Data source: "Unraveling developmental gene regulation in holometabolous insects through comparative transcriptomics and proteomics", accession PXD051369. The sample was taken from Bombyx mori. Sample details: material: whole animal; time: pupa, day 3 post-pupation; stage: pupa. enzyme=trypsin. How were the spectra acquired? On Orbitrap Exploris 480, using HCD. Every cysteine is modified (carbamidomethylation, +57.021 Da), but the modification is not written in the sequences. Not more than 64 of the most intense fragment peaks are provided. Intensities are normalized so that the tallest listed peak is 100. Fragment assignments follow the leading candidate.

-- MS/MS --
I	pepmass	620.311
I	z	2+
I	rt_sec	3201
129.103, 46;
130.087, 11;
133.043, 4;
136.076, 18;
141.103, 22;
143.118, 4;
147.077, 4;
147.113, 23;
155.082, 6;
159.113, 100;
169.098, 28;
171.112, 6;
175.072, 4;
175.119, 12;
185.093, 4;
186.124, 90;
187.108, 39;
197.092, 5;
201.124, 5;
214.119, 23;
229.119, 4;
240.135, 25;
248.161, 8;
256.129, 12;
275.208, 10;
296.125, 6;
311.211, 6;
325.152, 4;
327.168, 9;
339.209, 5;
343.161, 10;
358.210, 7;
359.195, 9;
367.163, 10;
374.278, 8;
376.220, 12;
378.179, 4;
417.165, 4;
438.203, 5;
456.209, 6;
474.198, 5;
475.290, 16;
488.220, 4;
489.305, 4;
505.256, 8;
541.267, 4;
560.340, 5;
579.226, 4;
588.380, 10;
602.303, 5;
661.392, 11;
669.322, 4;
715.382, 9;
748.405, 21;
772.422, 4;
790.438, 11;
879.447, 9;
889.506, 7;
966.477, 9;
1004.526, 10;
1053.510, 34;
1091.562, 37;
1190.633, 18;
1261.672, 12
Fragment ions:
  129.103 y(1)-18
  130.087 y(1)-17
  133.043 imm. C(cam)
  147.077 int(SS-28)
  147.113 y(1)
  159.113 a(2)
  169.098 b(2)-18
  175.072 int(SS)
  187.108 b(2)
  248.161 y(2)
  256.129 b(3)-18
  343.161 b(4)-18
  358.210 y(3)-18
  359.195 y(3)-17
  376.220 y(3)
  475.290 y(4)
  748.405 y(6)
  879.447 y(7)
  966.477 y(8)
  1053.510 y(9)
Peptide call: SVSSMCIVQTK
Certainty: very strong
Elemental formula: C50H90N14O18S2; Bonds covered: 8 of 10; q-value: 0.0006; Species: Bombyx mori; Measured neutral mass: 1238.607 Da; Residues whose order the peaks leave open: S1-V2, C6-I7
Apparently also in the isolation window: NVESPAAVSDVETADVKK [z=3] - b(2) 214.119, y(2) 275.208, y(3) 374.278, y(4) 489.305, y(5) 560.340, y(6) 661.392, b(7) 669.322, y(7) 790.438, y(8) 889.506, y(9) 1004.526, y(10) 1091.562, y(11) 1190.633, y(12) 1261.672